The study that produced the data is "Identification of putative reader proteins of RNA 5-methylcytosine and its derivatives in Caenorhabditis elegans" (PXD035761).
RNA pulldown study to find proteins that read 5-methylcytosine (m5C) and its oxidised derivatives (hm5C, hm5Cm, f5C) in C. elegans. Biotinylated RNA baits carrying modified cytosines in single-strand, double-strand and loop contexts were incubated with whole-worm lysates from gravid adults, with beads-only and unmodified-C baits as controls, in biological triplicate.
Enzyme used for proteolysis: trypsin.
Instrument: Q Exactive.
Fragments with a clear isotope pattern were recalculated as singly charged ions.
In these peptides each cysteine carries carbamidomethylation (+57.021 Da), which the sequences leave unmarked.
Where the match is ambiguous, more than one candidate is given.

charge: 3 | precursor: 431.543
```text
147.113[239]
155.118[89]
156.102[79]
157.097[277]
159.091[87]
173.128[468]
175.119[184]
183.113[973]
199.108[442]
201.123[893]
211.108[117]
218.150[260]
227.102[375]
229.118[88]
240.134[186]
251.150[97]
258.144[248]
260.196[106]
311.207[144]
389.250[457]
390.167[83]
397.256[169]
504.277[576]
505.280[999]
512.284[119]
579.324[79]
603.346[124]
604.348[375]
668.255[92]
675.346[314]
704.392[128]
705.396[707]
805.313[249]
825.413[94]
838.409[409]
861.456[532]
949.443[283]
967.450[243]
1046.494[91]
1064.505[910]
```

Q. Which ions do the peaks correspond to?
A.
  1064.505 y(8)
  201.123 a(2)
  838.409 y(6)
  675.346 y(5)
  949.443 y(7)-18
  805.313 internal-PEYYDH
  967.450 y(7)
  147.113 y(1)
  397.256 y(3)
  512.284 y(4)
  211.108 b(2)-18
  260.196 y(2)
  668.255 internal-PEYYD
  1046.494 y(8)-18
  229.118 b(2)
  390.167 internal-PEY

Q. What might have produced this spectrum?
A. EVPEYYDHIK
Est. probability: 99%
Not ruled out: -

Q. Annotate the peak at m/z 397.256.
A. The identity of the m/z 397.256 peak is y(3): the last 3 residues (HIK), charge 1+.